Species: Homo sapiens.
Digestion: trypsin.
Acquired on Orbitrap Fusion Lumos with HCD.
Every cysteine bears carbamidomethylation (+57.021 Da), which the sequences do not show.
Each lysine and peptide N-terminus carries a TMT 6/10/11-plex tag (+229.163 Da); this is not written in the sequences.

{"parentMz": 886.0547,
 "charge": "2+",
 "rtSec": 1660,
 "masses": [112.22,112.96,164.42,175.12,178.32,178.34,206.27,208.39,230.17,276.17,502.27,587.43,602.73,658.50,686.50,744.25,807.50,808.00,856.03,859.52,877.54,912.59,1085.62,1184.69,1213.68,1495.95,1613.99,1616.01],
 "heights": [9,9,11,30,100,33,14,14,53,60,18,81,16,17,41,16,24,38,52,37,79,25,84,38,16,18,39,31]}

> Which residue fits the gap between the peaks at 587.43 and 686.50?
The step is 99.07; valine (V) has residue mass 99.07 and matches it.

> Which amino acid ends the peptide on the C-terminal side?
Arginine, R.

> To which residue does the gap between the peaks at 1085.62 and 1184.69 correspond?
The observed gap, 99.07, agrees with the residue mass of valine (V), 99.07.

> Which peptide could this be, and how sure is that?
1. KVPEKPETR (prob. 0.99)

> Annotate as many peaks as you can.
  175.12 y1
  230.17 tag ion
  276.17 y2
  502.27 y4
  587.43 b1
  658.50 a2
  686.50 b2
  859.52 y5
  877.54 parent-NH3^2
  912.59 b4
  1085.62 y7
  1184.69 y8
  1495.95 b7